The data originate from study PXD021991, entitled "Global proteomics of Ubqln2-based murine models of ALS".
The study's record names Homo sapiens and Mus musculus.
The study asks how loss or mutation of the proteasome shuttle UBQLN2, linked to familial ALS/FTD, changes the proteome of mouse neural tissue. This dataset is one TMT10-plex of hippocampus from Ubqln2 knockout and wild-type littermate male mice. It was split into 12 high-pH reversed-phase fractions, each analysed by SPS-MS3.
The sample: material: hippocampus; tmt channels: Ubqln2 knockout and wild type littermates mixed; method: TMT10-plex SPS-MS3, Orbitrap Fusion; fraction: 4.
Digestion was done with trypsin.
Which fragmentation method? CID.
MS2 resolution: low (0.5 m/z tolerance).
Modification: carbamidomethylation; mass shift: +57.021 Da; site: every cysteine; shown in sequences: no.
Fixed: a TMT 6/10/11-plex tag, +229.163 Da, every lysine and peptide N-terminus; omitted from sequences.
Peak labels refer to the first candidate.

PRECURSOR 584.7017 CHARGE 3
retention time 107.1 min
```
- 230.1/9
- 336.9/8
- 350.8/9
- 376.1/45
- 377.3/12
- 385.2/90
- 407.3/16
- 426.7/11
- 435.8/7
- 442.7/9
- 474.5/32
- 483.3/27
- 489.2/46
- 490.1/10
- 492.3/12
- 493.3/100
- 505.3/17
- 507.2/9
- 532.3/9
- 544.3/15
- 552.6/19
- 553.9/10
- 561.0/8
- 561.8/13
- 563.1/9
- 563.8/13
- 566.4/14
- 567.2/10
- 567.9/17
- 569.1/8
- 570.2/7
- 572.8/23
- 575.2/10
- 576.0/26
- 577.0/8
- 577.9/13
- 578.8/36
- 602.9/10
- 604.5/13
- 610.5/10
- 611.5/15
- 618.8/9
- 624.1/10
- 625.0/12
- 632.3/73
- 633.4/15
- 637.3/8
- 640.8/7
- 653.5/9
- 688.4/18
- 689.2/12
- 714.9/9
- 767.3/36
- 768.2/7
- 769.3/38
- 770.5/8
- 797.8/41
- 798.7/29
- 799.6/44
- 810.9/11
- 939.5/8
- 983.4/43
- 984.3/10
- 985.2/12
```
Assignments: 493.3 b_5^2 | 632.3 b_7^2 | 489.2 y_2 | 376.1 y_1 | 578.8 p-18^3 | 767.3 y_4 | 407.3 b_3^2 | 377.3 y_1 isotope | 490.1 y_2 isotope | 350.8 b_2^2 | 939.5 y_6 | 435.8 b_4^2 | 768.2 y_4 isotope
Candidate: KILGDYDIK (firm, 99%)
PTMs: only the fixed ones | Molecular formula: C73[13C]12H141N14[15N]3O21 | Theoretical neutral mass: 1751.0802 Da | Precursor error: +1.8 ppm | Source protein: Synapsin-2 (Syn2, Q64332)